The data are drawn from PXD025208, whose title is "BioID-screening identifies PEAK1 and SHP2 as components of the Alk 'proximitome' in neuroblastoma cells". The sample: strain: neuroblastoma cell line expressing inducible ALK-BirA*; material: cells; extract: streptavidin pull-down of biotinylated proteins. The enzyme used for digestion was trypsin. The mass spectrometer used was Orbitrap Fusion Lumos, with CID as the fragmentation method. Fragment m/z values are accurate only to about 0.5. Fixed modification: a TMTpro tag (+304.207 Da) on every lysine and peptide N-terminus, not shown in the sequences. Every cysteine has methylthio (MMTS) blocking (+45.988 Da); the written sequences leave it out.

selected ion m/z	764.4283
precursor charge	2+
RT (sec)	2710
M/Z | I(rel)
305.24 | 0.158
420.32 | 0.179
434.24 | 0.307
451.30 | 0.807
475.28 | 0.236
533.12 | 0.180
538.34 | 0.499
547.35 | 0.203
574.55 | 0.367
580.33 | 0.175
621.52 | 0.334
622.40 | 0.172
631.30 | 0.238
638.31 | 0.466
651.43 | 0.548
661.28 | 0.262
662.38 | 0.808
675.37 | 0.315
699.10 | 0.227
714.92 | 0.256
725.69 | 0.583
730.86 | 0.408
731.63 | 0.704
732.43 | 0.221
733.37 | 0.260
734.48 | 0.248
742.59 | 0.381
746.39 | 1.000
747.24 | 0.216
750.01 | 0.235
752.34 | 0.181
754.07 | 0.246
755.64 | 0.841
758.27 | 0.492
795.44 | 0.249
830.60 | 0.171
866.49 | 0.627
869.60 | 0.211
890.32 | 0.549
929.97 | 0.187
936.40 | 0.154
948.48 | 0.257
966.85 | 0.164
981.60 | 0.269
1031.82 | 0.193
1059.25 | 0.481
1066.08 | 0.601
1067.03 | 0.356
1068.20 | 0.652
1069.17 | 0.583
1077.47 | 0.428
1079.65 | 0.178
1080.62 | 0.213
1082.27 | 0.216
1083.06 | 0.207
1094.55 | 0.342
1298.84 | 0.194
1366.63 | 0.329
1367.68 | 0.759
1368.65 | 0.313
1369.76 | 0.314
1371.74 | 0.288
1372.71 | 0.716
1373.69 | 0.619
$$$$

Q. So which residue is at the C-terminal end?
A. That is lysine (K).

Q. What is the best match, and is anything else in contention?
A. ELDASQEK
Reliability: secure

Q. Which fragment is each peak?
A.
- 434.24: b_1
- 451.30: y_1
- 547.35: b_2
- 580.33: y_2
- 662.38: b_3
- 733.37: b_4
- 755.64: parent-H2O 2+
- 795.44: y_4
- 866.49: y_5
- 948.48: b_6
- 981.60: y_6
- 1077.47: b_7
- 1094.55: y_7

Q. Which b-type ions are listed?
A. b1, b2, b3, b4, b6 and b7.